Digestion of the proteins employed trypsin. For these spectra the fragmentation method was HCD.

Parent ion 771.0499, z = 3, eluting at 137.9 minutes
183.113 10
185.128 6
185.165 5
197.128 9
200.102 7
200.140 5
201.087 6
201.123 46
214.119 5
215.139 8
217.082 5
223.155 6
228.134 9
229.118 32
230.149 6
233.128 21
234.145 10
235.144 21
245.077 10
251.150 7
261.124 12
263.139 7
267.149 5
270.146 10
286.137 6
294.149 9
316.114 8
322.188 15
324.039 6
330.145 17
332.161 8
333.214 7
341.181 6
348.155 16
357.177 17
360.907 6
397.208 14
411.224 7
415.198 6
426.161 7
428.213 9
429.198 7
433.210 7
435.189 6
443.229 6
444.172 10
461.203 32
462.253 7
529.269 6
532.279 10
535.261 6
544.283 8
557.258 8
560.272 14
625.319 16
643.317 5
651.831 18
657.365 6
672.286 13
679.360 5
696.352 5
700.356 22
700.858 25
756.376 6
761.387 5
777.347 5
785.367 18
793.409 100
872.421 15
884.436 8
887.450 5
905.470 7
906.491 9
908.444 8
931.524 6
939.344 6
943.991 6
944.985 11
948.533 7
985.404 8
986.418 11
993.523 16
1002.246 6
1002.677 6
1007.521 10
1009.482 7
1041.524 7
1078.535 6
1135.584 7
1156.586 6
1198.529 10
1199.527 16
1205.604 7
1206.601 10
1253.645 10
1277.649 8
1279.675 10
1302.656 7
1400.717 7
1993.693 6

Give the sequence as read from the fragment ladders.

Precursor record: m/z 771.0499 | charge 3+ | neutral mass 2310.128 Da.

y series, read from the C-terminus, starting from water plus a proton (19.018):
y2 234.145: +215.127 = perhaps K + S (order unknown)
y3 333.214: +99.069 = V
y4 462.253: +129.039 = E
y5 625.319: +163.066 = Y
y6 696.352: +71.033 = A
y7 793.409: +97.057 = P
y8 906.491: +113.082 = L/I
y9 993.523: +87.032 = S
y10 1156.586: +163.063 = Y
y11 1253.645: +97.059 = P
What is left from the last y ion to MH+: 1057.49 = a gap of unknown composition

b series from the N-terminal end, starting value H+ (1.007):
b2 229.118: +228.111 = perhaps D + L/I, or E + V, or M + P (order unknown)
b3 357.177: +128.059 = Q
b4 428.213: +71.036 = A
b5 557.258: +129.045 = E
b6 672.286: +115.028 = D
b7 785.367: +113.081 = L/I
b8 884.436: +99.069 = V

From b 884.436, y 1253.645 and the neutral mass: 174.06 = perhaps A + C, or S + S (order unknown)

Putting the steps together: <228.111>QAEDLV<174.06>PYSLPAYEV<215.127>. This is not a full sequence. Read L as L or I.

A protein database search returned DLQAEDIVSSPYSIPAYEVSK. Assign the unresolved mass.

Gap 228.111 -> DL (228.111)
Gap 174.06 -> SS (174.064)
Gap 215.127 -> SK (215.127)
The whole peptide comes to 2310.127 Da, against 2310.128 measured.

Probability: 99%
What each peak is: a2 = 201.123 | b2 = 229.118 | y2 = 234.145 | int. AED = 316.114 | int. SPY-H2O = 330.145 | int. PAY = 332.161 | y3 = 333.214 | int. SPY = 348.155 | b3 = 357.177 | y7++ = 397.208 | b4 = 428.213 | int. AEDI = 429.198 | int. SSPY = 435.189 | int. QAED = 444.172 | int. PAYE = 461.203 | y4 = 462.253 | b5 = 557.258 | int. PAYEV = 560.272 | y5 = 625.319 | b6 = 672.286 | y6 = 696.352 | b7 = 785.367 | y7 = 793.409 | b8 = 884.436 | y8 = 906.491 | y9 = 993.523 | y10 = 1156.586 | y11 = 1253.645